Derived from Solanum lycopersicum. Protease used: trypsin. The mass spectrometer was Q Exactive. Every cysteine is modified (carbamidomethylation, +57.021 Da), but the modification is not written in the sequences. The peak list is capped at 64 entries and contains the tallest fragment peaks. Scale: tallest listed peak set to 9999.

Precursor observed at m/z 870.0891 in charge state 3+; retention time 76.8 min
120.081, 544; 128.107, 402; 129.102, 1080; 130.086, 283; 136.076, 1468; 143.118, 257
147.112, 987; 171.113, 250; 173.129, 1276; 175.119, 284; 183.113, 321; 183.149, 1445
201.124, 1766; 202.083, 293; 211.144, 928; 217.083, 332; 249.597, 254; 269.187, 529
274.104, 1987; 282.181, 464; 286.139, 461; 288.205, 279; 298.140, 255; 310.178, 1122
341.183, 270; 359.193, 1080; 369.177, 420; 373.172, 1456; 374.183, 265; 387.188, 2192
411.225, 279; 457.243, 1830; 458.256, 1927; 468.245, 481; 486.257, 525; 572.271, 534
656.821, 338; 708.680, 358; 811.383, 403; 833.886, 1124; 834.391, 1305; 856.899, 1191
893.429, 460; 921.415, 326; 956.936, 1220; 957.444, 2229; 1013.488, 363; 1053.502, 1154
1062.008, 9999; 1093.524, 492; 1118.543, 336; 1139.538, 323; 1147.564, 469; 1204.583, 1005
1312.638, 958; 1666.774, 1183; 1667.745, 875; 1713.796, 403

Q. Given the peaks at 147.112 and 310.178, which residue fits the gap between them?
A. The spacing comes out at 163.066. That corresponds to tyrosine (Y), residue mass 163.063.

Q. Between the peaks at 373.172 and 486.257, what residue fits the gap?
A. The step is 113.085; leucine or isoleucine (L/I) has residue mass 113.084 and matches it.

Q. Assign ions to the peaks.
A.
F immonium	120.081
y1-H2O	129.102
y1-NH3	130.086
Y immonium	136.076
GL-CO internal	143.118
y1	147.112
GL internal	171.113
a2	173.129
b2-H2O	183.113
LP-CO internal	183.149
b2	201.124
LP internal	211.144
TD internal	217.083
TDG internal	274.104
PLA internal	282.181
DGL internal	286.139
b3-H2O	298.140
y2	310.178
b4	373.172
TDGL internal	387.188
PLAE internal	411.225
y3	457.243
b5-H2O	468.245
b5	486.257
y4	572.271
y11^2+	656.821
y15^2+	856.899
y16^2+	921.415
y17^2+	956.936
y17^2+ isotope	957.444
y18^2+	1013.488
y19-NH3^2+	1053.502
y19^2+	1062.008
y20^2+	1118.543
y22^2+	1204.583
y11	1312.638

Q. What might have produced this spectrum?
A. VTDGLPLAEGLDDGRDVQNADFYK
Conf.: almost certain, 99%

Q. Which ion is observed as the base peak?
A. The peak at m/z 1062.008 belongs to y19^2+, i.e. the last 19 residues (PLAEGLDDGRDVQNADFYK), charge 2+.

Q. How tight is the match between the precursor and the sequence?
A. Using the theoretical m/z of 870.0890, one obtains an error of +0.1 ppm.

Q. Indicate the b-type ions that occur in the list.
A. b2, b4 and b5.

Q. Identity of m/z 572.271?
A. The signal at m/z 572.271 corresponds to y4, namely the last 4 residues (DFYK), charge 1+.